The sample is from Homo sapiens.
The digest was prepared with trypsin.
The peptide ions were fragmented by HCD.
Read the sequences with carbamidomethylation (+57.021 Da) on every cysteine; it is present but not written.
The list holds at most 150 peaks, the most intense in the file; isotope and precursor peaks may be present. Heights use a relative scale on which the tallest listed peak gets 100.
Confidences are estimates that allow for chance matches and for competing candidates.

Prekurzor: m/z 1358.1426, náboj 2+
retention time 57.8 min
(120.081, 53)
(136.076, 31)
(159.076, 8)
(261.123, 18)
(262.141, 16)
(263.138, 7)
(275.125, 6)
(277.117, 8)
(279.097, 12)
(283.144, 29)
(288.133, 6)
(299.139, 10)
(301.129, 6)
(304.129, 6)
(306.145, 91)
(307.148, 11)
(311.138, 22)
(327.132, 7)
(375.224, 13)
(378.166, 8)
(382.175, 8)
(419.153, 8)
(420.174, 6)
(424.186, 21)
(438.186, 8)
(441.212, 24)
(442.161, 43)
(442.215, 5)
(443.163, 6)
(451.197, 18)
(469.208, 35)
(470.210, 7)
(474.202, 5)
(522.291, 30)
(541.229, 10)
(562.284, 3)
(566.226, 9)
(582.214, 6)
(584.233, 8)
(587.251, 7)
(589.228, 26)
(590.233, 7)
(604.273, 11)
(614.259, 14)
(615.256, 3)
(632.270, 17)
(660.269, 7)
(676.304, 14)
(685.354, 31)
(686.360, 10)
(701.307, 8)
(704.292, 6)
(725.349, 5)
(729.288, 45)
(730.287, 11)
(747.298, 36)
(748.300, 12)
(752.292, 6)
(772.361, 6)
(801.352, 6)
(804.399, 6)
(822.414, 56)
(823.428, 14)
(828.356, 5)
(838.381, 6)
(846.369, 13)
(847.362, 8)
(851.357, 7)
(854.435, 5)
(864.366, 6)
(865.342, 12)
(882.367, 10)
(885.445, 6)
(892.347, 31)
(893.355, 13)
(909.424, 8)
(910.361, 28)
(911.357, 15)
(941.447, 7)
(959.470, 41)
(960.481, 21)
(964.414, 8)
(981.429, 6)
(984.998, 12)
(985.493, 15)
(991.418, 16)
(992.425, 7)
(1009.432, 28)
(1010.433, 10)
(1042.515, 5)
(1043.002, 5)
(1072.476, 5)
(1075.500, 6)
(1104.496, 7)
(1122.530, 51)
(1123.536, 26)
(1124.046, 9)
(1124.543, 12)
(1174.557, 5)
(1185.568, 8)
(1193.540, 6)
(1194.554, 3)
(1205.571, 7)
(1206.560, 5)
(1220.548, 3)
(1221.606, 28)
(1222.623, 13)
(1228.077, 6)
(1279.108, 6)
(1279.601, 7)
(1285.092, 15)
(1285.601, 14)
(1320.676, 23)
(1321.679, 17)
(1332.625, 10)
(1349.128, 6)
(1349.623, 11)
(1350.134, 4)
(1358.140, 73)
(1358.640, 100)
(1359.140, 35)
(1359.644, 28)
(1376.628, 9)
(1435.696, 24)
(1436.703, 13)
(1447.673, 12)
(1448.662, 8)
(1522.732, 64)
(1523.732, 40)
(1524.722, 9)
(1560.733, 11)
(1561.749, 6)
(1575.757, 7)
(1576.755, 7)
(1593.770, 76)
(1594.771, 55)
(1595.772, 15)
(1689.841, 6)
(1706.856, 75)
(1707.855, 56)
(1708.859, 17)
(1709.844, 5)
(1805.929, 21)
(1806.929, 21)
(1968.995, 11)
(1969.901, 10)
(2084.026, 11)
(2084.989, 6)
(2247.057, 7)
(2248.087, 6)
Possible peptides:
1) SAFYYDYVLASDVVYHHYFLDK (99%)
PTMs: none | Calculated monoisotopic mass: 2714.2693 Da | Share of listed intensity explained: 73% | Backbone bonds with an ion: 18 of 21
Ion assignments: y2 (262.141); y3 (375.224); y4 (522.291); y5 (685.354); y6 (822.414); y7 (959.470); y9 (1221.606); y10 (1320.676); y11 (1435.696); y12 (1522.732); y14 (1706.856); y15 (1805.929); y16 (1968.995); y16^2+ (984.998); y17 (2084.026); y17^2+ (1042.515); y18 (2247.057); y19^2+ (1205.571); y20^2+ (1279.108); b2 (159.076); b3 (306.145); b4 (469.208); b5 (632.270); b6 (747.298); b7 (910.361); b8 (1009.432); b10 (1193.540); b21^2+ (1285.092); y6-18 (804.399); y14-17 (1689.841); b3-18 (288.133); b4-18 (451.197); b5-18 (614.259); b6-18 (729.288); b7-18 (892.347); b8-18 (991.418); b9-18 (1104.496); a4 (441.212); a5 (604.273); a7 (882.367); a8 (981.429); parent-18^2+ (1349.128); parent-17^2+ (1349.623); parent^2+ (1358.140); internal YV (263.138); internal HH (275.125); internal YD (279.097); internal FY-28 (283.144); internal YY-28 (299.139); internal YH (301.129); internal FY (311.138); internal YY (327.132); internal DYV (378.166); internal AFY (382.175); internal YHH (438.186); internal YYD (442.161); internal FYY (474.202); internal YDYV (541.229); internal FYYD (589.228); immonium F (120.081); immonium Y (136.076); b3 isotope (307.148); a4 isotope (442.215); internal YYD isotope (443.163); b4 isotope (470.210); internal FYYD isotope (590.233); y5 isotope (686.360); b6-18 isotope (730.287); b6 isotope (748.300); b7-18 isotope (893.355); b7 isotope (911.357); y7 isotope (960.481); y16^2+ isotope (985.493); b8-18 isotope (992.425); b8 isotope (1010.433); y20^2+ isotope (1279.601); b21^2+ isotope (1285.601); y10 isotope (1321.679); parent-17^2+ isotope (1350.134); parent^2+ isotope (1358.640); parent^2+ 2nd isotope (1359.140); parent^2+ 3rd isotope (1359.644); y11 isotope (1436.703); y12 isotope (1523.732); y14 isotope (1707.855); y14 2nd isotope (1708.859); y15 isotope (1806.929)